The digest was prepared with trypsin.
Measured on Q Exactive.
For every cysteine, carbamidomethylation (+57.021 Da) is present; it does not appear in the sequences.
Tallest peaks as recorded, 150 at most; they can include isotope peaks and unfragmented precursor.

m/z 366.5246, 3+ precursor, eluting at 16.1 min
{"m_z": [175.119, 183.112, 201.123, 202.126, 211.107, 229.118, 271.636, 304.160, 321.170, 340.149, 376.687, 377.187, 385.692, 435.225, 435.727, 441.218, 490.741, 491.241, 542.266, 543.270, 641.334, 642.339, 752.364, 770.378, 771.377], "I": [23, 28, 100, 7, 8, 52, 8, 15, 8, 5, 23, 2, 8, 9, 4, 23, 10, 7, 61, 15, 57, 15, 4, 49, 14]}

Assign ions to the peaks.
y1 +R at 175.119; y2 +E at 304.160; y3 +H at 441.218; y4 +T at 542.266; y4²⁺ at 271.636; y5 +V at 641.334; y5²⁺ at 321.170; y6 +E at 770.378; y6²⁺ at 385.692; y7²⁺ +V at 435.225; b2 +VE at 229.118; y6-H2O at 752.364; y6-H2O²⁺ at 376.687; y8-H2O²⁺ at 490.741; b2-H2O at 211.107; a2 at 201.123; a2 iso1 at 202.126; y6-H2O²⁺ iso1 at 377.187; y7²⁺ iso1 at 435.727; y8-H2O²⁺ iso1 at 491.241; y4 iso1 at 543.270; y5 iso1 at 642.339; y6 iso1 at 771.377

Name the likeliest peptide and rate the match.
VEVEVTHER - very high